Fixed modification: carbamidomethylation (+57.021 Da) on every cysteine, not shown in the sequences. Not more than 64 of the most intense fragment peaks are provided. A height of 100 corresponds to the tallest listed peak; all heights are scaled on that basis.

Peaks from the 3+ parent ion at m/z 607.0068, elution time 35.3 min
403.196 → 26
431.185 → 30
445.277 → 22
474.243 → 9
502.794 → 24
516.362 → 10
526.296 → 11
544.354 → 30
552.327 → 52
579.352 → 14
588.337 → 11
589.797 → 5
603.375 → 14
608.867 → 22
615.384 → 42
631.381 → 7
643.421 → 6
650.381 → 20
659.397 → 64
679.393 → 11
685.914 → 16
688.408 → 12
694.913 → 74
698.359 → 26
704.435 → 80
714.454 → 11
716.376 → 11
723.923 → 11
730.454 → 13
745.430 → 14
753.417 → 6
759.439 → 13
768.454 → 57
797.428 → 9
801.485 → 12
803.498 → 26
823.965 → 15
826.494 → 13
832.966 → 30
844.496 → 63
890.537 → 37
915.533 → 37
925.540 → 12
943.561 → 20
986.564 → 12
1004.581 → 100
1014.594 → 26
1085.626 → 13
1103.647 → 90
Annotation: 516.36 (y5), 603.38 (y6), 704.44 (y7), 803.50 (y8), 890.54 (y9), 1004.58 (y10), 502.79 (y10²⁺), 1103.65 (y11), 552.33 (y11²⁺), 608.87 (y12²⁺), 659.40 (y13²⁺), 694.91 (y14²⁺), 768.45 (y15²⁺), 832.97 (y16²⁺), 431.19 (b4), 716.38 (b14²⁺), 986.56 (y10-H2O), 1085.63 (y11-H2O), 650.38 (y13-H2O²⁺), 685.91 (y14-H2O²⁺), 759.44 (y15-H2O²⁺), 823.97 (y16-H2O²⁺), 698.36 (b7-H2O), 797.43 (b8-H2O), 403.20 (a4), 445.28 (internal TSKK)
What it could be: {"GPEFATIVNSVTSKKVAA": 0.99}
PTMs: none; Monoisotopic mass: 1817.9887 Da; Share of listed intensity explained: 69%; Backbone bonds with an ion: 13 of 17; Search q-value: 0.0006; Protein match: Triosephosphate isomerase, chloroplastic (TIM, Q9SKP6); Taxon: Arabidopsis thaliana; Precursor neutral mass: 1817.999 Da

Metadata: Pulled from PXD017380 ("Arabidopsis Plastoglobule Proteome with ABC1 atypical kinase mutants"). Organism: Arabidopsis thaliana. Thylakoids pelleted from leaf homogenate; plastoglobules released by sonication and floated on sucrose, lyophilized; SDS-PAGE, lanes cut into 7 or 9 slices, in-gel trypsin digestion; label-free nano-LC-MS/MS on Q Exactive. Protease: trypsin. The data come from Q Exactive.